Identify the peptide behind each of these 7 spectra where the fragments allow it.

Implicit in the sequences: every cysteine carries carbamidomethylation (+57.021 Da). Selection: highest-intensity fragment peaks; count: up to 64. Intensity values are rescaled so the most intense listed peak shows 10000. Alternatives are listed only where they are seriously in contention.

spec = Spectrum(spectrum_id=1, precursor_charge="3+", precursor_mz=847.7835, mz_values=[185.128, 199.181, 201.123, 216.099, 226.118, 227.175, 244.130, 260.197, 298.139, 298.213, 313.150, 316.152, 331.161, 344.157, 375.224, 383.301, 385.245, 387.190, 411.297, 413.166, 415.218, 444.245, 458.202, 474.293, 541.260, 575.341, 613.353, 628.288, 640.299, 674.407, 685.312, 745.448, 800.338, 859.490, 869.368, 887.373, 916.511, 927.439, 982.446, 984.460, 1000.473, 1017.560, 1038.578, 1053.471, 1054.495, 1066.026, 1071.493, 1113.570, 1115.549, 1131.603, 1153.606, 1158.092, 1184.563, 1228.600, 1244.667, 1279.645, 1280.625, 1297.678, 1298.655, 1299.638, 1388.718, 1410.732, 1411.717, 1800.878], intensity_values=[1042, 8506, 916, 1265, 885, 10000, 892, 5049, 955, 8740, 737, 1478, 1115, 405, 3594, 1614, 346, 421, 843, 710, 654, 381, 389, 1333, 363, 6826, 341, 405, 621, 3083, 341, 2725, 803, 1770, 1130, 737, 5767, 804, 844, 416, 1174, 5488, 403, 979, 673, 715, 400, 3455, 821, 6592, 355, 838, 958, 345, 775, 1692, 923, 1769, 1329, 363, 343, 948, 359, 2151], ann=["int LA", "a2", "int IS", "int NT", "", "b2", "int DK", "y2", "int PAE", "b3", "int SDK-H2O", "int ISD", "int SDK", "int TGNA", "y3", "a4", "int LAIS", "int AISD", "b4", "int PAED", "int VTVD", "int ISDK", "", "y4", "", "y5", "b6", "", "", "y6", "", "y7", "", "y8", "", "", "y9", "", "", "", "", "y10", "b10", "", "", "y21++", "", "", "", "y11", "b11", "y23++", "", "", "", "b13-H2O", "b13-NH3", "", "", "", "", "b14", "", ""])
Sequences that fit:
  LLAISDKPAEDGSLNTGNAVTVDLK 99%
Modifications: none
Precursor mass error: -1.8 ppm
Observed mass: 2540.329 Da

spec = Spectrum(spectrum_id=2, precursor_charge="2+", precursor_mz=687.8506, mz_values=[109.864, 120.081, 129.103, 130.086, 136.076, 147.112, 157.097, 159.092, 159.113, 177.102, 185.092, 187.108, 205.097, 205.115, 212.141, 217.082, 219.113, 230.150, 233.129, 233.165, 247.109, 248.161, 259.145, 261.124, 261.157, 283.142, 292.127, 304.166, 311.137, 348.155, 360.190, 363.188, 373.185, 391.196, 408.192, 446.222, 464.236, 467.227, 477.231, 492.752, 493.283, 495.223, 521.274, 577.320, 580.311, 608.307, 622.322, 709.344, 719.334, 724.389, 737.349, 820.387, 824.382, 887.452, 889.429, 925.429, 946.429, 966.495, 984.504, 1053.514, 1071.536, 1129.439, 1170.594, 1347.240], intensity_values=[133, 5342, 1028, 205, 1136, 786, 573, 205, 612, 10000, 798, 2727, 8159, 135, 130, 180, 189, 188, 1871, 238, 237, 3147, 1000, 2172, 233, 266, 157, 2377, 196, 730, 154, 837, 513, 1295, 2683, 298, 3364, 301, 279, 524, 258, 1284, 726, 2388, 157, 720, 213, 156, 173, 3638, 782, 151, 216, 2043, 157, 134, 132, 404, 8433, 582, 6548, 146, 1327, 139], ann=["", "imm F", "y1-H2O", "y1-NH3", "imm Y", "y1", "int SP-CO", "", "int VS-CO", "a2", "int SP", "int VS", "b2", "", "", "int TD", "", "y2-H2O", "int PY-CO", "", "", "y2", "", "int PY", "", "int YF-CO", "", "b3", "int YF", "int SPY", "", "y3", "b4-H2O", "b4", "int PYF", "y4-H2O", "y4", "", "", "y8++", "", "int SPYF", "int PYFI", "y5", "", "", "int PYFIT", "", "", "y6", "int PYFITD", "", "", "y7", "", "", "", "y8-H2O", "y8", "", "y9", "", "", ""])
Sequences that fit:
  GFVSPYFITDTK 99%
Modifications: none
Precursor mass error: -0.1 ppm
Observed mass: 1373.687 Da

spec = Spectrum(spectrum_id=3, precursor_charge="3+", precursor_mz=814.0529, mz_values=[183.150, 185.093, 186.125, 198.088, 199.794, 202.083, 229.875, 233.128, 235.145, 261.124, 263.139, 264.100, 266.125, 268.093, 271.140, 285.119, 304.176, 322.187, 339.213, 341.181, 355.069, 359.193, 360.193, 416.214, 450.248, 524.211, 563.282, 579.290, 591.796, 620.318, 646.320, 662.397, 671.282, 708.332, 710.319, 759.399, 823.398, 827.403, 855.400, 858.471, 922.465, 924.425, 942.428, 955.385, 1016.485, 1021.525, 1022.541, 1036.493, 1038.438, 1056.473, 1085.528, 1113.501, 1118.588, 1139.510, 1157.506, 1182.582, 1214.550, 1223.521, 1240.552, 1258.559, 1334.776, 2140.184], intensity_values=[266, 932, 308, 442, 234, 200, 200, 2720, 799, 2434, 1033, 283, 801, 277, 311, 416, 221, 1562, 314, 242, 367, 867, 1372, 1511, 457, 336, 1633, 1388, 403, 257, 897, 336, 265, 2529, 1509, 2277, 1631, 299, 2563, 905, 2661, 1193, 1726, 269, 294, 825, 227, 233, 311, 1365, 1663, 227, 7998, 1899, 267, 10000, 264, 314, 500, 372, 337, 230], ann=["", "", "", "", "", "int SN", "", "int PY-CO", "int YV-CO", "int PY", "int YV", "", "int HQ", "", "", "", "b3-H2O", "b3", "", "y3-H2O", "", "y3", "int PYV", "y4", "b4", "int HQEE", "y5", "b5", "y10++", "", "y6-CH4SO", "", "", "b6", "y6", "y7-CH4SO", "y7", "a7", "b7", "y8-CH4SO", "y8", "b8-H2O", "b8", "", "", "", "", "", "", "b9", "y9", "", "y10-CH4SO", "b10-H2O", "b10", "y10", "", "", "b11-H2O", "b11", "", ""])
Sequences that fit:
  ALHQEEFSNTTPYVIM[Oxidation]FGPDK 99%
Modifications: oxidation on M16
Precursor mass error: -2.0 ppm
Observed mass: 2439.137 Da

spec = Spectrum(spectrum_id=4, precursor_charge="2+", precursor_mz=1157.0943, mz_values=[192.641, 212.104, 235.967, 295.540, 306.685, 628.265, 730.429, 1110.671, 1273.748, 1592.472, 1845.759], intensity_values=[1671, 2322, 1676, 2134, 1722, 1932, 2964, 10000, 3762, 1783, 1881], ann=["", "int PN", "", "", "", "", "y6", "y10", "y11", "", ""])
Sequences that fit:
  [Acetyl]-ADAPNATDELYPIAVLIDELK 60%
  something else 40%
Observed mass: 2312.174 Da

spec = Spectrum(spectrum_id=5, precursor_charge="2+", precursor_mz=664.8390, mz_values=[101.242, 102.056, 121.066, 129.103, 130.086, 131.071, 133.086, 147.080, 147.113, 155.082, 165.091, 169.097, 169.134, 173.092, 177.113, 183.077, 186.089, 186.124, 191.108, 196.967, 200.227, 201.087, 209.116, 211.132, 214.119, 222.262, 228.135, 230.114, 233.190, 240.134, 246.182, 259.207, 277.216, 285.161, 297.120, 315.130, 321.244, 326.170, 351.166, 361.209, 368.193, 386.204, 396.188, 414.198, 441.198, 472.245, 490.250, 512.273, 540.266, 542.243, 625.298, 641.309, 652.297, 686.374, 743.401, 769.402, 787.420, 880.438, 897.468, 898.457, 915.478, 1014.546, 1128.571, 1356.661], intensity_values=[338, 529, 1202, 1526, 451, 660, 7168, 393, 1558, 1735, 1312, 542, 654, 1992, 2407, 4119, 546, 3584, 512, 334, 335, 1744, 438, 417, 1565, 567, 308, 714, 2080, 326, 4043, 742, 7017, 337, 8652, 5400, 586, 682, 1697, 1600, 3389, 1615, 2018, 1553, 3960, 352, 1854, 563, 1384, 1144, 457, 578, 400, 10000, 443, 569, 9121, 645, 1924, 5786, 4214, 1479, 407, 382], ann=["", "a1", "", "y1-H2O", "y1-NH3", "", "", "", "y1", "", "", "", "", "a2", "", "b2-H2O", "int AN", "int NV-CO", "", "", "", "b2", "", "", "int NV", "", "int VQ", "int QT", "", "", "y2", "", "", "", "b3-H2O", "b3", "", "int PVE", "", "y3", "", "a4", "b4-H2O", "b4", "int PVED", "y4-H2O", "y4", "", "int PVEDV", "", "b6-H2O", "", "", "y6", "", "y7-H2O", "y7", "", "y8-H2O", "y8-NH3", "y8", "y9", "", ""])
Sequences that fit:
  EANVQTPVEDVK 99%
Modifications: none
Precursor mass error: +1.1 ppm
Observed mass: 1327.663 Da

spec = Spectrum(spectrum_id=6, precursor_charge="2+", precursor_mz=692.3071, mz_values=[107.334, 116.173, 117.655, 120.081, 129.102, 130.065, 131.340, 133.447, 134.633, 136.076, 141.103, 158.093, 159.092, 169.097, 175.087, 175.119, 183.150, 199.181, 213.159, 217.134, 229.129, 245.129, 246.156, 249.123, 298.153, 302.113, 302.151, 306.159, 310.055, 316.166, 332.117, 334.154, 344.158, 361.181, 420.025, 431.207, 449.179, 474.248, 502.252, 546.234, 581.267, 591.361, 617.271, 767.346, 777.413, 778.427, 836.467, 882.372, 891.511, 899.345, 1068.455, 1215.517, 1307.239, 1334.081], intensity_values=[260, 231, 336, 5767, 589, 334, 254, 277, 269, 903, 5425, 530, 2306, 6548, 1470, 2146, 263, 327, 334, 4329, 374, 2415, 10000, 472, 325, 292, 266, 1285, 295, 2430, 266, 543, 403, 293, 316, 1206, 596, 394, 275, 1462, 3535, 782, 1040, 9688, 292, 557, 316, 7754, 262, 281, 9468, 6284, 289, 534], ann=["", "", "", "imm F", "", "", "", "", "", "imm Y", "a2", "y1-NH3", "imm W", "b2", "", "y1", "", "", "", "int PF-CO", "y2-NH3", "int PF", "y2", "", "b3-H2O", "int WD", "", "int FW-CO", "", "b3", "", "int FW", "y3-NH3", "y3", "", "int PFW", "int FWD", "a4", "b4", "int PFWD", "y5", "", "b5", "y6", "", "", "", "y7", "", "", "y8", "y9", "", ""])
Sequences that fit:
  APFWDWGYDAR 99%
Modifications: none
Precursor mass error: -3.4 ppm
Observed mass: 1382.600 Da

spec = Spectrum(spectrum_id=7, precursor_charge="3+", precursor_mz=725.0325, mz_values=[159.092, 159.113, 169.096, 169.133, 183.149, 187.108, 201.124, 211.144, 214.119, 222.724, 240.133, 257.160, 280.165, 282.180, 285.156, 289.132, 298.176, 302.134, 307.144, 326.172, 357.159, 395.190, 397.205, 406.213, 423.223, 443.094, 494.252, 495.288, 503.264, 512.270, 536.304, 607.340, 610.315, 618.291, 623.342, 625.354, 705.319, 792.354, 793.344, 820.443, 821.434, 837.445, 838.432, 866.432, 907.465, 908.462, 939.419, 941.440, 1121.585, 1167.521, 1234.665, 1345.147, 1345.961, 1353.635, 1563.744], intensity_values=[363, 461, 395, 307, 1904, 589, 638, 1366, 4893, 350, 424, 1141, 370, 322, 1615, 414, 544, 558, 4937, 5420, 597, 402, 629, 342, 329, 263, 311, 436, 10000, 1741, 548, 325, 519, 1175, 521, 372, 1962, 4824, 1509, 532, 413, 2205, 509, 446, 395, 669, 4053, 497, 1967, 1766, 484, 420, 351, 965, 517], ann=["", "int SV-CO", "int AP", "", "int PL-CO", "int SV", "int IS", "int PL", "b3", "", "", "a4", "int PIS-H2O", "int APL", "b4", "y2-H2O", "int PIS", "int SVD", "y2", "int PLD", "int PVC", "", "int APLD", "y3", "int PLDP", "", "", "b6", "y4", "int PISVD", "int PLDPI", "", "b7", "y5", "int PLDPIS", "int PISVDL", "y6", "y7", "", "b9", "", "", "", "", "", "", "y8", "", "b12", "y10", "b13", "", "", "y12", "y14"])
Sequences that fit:
  GGVAPLDPISVDLFSSDPVCK 99%
Modifications: only the fixed ones
Precursor mass error: -0.7 ppm
Observed mass: 2172.076 Da

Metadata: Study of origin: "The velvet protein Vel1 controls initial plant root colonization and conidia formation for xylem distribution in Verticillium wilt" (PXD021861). Species sampled: Verticillium dahliae JR2. Proteins were subjected to digestion with trypsin. The mass spectrometer used for acquisition was Q Exactive HF. Note that fragments of known charge are reported as if singly charged.